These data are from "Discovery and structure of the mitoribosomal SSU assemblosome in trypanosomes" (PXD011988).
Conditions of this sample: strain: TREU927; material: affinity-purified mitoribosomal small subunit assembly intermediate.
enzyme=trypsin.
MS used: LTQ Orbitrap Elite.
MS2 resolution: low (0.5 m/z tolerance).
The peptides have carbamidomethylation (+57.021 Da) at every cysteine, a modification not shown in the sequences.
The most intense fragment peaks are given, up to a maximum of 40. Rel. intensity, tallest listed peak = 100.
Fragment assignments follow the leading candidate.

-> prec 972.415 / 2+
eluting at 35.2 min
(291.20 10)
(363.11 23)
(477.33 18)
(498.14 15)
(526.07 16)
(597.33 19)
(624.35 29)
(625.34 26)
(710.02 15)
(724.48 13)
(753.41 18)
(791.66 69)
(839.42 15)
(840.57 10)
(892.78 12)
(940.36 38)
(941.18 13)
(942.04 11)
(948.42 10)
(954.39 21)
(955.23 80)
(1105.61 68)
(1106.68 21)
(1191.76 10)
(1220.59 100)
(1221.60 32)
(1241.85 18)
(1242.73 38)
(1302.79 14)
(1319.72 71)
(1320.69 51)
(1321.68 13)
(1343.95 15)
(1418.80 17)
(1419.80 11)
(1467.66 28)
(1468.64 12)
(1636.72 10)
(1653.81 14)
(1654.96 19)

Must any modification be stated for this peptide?
No modification to report.

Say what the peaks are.
ion	m/z
y3	291.20
y4	477.33
y5	624.35
y6	753.41
y9	1105.61
y10	1220.59
y11	1319.72
y12	1418.80
y12++	710.02
y13++	791.66
y15++	892.78
b3	363.11
b5	625.34
b6	724.48
b7	839.42
b12	1467.66
b13	1653.81
b13-NH3	1636.72
a5	597.33
a8	948.42
b7 13C	840.57
y9 13C	1106.68
y10 13C	1221.60
y12 13C	1419.80
b12 13C	1468.64

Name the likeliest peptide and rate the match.
1) CSDYVVDHSQEFWSGK (confidence 99%)

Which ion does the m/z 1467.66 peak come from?
The annotation at m/z 1467.66 is b12, which stands for the first 12 residues (CSDYVVDHSQEF), charge 1+.

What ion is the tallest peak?
m/z: 1220.59 | Ion: y10 | Description: the last 10 residues (DHSQEFWSGK), charge 1+

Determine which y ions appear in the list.
y3, y4, y5, y6, y9, y10, y11, y12, y13 and y15.

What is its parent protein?
RNA-editing substrate-binding complex 6 protein domain-containing protein (Tb11.02.5390, Q384R6), residues 792 to 807.